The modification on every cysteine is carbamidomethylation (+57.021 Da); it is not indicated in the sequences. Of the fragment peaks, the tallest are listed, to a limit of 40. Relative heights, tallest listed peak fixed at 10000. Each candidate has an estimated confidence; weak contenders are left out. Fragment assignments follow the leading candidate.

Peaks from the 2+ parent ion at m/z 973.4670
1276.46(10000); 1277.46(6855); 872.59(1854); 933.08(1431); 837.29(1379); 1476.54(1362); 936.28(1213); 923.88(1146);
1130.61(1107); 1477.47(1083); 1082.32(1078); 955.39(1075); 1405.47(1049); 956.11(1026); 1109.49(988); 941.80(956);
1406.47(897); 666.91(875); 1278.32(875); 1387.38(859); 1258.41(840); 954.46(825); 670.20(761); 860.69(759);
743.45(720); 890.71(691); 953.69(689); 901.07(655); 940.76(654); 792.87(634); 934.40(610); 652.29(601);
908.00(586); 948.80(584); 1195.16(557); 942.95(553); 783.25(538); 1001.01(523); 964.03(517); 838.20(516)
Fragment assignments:
- y6, 837.29
- y7, 936.28
- y10, 1276.46
- y11, 1405.47
- y12, 1476.54
- b6, 670.20
- b10, 1109.49
- y10-H2O, 1258.41
- y15-H2O²⁺, 908.00
- b6-H2O, 652.29
- y6 iso1, 838.20
- y10 iso1, 1277.46
- y11 iso1, 1406.47
- y12 iso1, 1477.47
Best match: INLEAEPQDVNYFEHK
Reliability: probable
Close rivals: none
Modified residues: none; Error: -1.2 ppm; Share of listed intensity explained: 56%; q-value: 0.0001; Neutral mass: 1944.919 Da; Residues whose order the peaks leave open: I1-E4, P7-D9, N11-K16

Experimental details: Proteins were proteolysed with trypsin. Method used for fragmentation: CID. Expect fragment mass errors of up to 0.5 m/z.